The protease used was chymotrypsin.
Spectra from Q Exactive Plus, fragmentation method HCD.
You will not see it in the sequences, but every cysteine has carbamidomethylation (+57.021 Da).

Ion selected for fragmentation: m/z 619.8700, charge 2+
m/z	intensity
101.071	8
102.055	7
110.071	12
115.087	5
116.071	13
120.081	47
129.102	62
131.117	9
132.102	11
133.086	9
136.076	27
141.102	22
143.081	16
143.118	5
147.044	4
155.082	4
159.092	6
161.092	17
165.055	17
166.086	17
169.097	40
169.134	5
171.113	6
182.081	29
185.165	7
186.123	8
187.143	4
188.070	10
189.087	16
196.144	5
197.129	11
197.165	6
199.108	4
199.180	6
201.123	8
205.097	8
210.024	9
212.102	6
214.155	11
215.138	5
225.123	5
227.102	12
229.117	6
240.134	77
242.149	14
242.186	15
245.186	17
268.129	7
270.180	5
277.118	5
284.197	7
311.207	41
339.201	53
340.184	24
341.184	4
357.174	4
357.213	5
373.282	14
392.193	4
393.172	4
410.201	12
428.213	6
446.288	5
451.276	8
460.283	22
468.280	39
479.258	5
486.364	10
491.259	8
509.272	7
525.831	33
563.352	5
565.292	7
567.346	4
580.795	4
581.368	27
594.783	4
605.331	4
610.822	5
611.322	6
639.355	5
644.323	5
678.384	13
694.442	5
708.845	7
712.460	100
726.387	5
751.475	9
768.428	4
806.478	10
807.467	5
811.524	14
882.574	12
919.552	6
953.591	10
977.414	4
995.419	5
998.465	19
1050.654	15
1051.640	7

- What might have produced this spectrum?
  STPAAVPELKLL
Confidence in the match: 99%

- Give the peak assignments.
  imm(E) at 102.055 | y1 at 132.102 | a2 at 161.092 | b2 at 189.087 | PAA internal at 240.134 | AAV internal at 242.149 | y2 at 245.186 | b3-H2O at 268.129 | PAAV internal at 339.201 | PEL internal at 340.184 | TPAA internal at 341.184 | b4 at 357.174 | y3 at 373.282 | b5-H2O at 410.201 | b5 at 428.213 | PELK internal at 468.280 | y4 at 486.364 | b6-H2O at 509.272 | y10^2 at 525.831 | y11-H2O^2 at 567.346 | PELKL internal at 581.368 | y6-H2O at 694.442 | y6 at 712.460 | y7 at 811.524 | y8 at 882.574 | y9 at 953.591 | y10 at 1050.654

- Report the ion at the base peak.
  m/z 712.460 is due to y6, that is, the last 6 residues (PELKLL), charge 1+.